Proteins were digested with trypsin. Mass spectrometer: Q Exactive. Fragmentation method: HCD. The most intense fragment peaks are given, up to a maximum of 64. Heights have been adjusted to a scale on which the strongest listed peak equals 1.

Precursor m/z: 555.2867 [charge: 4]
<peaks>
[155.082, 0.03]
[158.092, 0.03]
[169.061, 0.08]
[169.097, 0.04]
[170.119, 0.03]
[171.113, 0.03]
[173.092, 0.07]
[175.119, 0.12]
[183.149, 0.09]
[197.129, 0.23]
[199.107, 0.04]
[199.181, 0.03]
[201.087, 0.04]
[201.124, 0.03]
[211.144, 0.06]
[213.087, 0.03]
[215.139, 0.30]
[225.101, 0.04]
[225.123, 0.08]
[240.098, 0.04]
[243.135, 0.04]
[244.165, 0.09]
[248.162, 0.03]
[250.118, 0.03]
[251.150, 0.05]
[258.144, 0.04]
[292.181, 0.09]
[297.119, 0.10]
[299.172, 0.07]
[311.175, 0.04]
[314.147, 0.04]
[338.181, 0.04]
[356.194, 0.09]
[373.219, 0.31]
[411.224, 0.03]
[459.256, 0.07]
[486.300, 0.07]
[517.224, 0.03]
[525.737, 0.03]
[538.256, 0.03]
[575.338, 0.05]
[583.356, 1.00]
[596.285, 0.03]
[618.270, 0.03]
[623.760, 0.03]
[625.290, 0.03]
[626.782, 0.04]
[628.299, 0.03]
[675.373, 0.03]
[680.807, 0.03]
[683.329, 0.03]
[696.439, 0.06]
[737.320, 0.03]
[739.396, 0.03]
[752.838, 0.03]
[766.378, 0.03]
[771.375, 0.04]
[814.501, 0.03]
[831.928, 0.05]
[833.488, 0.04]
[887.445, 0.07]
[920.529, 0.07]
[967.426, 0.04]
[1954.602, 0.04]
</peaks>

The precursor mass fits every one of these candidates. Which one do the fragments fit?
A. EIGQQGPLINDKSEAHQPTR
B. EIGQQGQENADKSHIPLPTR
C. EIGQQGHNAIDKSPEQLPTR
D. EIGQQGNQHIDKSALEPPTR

Option B: EIGQQGQENADKSHIPLPTR. b and y ions matched in the spectrum: 4 for A, 11 for B, 5 for C and 4 for D.

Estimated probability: 0.99
Fragment matches:
m/z 158.092: y1-NH3
m/z 171.113: int IG
m/z 175.119: y1
m/z 183.149: int IP-CO
m/z 199.107: int PT
m/z 211.144: int IP
m/z 215.139: a2
m/z 225.123: b2-H2O
m/z 243.135: b2
m/z 251.150: int HI
m/z 292.181: y5 2+
m/z 299.172: int IGQ
m/z 314.147: int GQQ
m/z 338.181: int SHI
m/z 356.194: y3-NH3
m/z 373.219: y3
m/z 486.300: y4
m/z 538.256: b5-H2O
m/z 583.356: y5
m/z 696.439: y6
m/z 739.396: y13 2+
m/z 752.838: b14-H2O 2+
m/z 831.928: y15 2+
m/z 833.488: y7
m/z 887.445: y16-NH3 2+
m/z 920.529: y8